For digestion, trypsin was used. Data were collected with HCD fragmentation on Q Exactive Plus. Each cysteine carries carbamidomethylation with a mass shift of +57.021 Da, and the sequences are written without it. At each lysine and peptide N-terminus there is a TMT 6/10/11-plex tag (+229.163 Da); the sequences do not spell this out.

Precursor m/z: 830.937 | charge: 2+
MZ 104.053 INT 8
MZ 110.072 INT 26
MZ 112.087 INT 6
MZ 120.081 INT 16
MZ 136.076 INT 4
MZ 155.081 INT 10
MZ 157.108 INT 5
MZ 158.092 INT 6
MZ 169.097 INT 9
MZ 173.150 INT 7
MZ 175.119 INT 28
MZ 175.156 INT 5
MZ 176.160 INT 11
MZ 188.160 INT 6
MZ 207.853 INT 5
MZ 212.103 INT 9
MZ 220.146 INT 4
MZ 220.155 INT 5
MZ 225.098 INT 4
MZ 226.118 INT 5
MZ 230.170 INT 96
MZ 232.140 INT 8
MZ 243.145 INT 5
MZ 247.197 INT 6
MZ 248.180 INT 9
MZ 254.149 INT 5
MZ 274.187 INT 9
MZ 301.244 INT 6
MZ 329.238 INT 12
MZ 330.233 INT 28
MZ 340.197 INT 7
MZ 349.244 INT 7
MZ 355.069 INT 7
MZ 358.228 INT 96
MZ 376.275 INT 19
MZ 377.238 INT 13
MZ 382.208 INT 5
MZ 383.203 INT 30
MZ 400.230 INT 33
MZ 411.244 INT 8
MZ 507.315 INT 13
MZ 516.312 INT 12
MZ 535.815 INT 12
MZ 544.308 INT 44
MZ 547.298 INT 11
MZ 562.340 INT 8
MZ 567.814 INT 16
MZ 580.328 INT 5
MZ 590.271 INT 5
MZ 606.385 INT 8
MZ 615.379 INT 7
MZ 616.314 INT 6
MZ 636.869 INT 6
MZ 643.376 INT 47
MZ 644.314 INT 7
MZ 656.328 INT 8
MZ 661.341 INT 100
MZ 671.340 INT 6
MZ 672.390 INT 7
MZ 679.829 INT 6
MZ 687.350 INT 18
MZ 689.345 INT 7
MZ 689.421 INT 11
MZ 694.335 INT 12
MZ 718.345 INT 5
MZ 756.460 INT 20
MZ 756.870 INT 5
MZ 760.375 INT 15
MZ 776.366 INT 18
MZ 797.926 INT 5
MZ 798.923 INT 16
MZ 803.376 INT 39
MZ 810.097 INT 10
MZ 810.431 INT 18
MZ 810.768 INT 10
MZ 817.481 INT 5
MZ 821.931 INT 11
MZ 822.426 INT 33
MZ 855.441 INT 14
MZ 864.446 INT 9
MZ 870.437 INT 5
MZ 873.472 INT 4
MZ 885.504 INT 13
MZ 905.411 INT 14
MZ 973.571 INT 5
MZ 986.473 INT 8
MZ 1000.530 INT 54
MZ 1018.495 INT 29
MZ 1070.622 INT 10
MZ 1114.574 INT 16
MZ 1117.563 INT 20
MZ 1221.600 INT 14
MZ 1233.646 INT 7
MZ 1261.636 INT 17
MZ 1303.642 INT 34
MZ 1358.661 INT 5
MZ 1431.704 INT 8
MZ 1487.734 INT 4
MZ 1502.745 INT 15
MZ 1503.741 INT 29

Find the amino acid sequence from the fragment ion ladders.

The precursor sits at m/z 830.937 with charge 2+, so the neutral mass is 1659.859 Da.

Start at 19.018 (water plus a proton) and follow the y series from the C-terminus:
y1 175.119: +156.101 = R
y2 232.140: +57.021 = G
y4 400.230: +168.090 = a gap consistent with A + P
y5 547.298: +147.068 = F
y6 661.341: +114.043 = N
y7 776.366: +115.025 = D
y8 905.411: +129.045 = E
y9 1018.495: +113.084 = L/I
y10 1117.563: +99.068 = V
y11 1303.642: +186.079 = W
End of the y ladder to MH+: 357.22 = Q with the terminal +229.16

Starting from a proton (1.007), the b series reads from the N-terminus:
b1 358.228: +357.221 = Q with the terminal +229.16
b2 544.308: +186.080 = W
b3 643.376: +99.068 = V
b4 756.460: +113.084 = L/I
b5 885.504: +129.044 = E
b6 1000.530: +115.026 = D
b7 1114.574: +114.044 = N
b8 1261.636: +147.062 = F

So far the sequence reads QWVLEDNF<168.090>GR, with masses in place of the unread parts. Leu and Ile weigh the same, so both are written L.

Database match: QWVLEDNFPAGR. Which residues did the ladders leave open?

Gap 168.090 -> PA (168.090)
The whole peptide comes to 1659.857 Da, against 1659.859 measured.

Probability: 0.99
What each peak is: 175.119 (y1); 232.140 (y2); 400.230 (y4); 547.298 (y5); 661.341 (y6); 776.366 (y7); 905.411 (y8); 1018.495 (y9); 1117.563 (y10); 1303.642 (y11); 358.228 (b1); 544.308 (b2); 643.376 (b3); 756.460 (b4); 885.504 (b5); 1000.530 (b6); 1114.574 (b7); 1261.636 (b8); 157.108 (y1-H2O); 158.092 (y1-NH3); 383.203 (y4-NH3); 644.314 (y6-NH3); 330.233 (a1); 516.312 (a2); 615.379 (a3); 1233.646 (a8); 821.931 (prec-H2O++); 822.426 (prec-NH3++); 169.097 (int. PA); 226.118 (int. PAG); 112.087 (Imm-R-NH3); 120.081 (Imm-F); 230.170 (whole tag)